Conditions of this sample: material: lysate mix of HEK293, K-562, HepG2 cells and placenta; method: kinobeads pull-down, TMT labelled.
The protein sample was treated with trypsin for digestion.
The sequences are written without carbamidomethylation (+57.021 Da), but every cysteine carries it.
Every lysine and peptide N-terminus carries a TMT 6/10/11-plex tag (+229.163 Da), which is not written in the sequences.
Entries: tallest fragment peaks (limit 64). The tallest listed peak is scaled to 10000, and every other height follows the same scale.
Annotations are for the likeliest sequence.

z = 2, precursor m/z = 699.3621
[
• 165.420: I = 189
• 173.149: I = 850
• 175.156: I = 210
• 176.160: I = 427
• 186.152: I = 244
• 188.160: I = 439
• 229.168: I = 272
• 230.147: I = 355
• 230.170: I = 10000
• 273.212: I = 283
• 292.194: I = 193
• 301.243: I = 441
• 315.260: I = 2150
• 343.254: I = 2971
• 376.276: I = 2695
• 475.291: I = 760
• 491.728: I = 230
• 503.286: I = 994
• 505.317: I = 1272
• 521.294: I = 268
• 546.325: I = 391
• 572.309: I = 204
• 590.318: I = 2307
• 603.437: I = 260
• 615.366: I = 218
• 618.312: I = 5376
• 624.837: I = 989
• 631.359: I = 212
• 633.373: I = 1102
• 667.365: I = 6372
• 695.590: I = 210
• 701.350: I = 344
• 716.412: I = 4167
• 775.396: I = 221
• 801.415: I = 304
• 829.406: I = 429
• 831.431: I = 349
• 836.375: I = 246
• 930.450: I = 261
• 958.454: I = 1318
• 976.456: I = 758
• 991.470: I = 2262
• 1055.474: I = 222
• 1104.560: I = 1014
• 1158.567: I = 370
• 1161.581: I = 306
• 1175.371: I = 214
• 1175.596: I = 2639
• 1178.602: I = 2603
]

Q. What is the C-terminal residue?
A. Lysine, i.e. K.

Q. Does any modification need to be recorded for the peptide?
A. Yes, the following: oxidation on M4.

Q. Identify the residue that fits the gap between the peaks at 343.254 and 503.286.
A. A difference of 160.032 is observed; it matches cysteine (C) with carbamidomethylation, residue mass 160.031.

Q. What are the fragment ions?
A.
230.170: whole tag
315.260: a1
343.254: b1
376.276: y1
475.291: a2
503.286: b2
505.317: y2
590.318: a3
615.366: y3-H2O
618.312: b3
633.373: y3
667.365: precursor-CH4SO^2
701.350: b4-CH4SO
716.412: y4-CH4SO
829.406: b5-CH4SO
958.454: b6-CH4SO
991.470: y6-CH4SO
1055.474: y6

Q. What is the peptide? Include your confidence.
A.
1. LCDM(+15.99)QEK - 99%

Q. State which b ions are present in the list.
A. b1, b2 and b3.

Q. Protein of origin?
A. Isochorismatase domain-containing protein 2 (ISOC2, Q96AB3), residues 20 to 26.

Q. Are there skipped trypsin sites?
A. Missed cleavages: none.

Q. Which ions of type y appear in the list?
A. y1, y2, y3 and y6.